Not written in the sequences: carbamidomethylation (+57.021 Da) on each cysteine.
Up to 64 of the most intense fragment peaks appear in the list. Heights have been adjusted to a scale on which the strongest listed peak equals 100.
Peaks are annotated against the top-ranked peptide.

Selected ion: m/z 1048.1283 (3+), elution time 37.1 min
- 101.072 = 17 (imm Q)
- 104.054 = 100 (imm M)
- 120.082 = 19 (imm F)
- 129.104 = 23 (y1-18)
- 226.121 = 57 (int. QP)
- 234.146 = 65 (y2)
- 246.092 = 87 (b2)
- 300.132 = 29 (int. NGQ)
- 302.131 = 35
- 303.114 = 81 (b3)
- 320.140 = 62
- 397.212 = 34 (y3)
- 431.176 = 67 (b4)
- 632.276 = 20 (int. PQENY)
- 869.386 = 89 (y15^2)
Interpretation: MNGQPQENYKNTPPTM[Oxidation]DTDGSYFLYSK
Probability correct: 0.60
Other candidates: none in contention
Precursor neutral mass: 3141.363 Da

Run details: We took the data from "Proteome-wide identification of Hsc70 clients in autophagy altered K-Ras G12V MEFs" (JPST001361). Sampled organism(s): Mus musculus. Experimental condition: strain: mouse embryonic fibroblasts, K-Ras G12V; material: cells; extract: Hsc70 co-immunoprecipitation. Digested with trypsin. Measured on Q Exactive.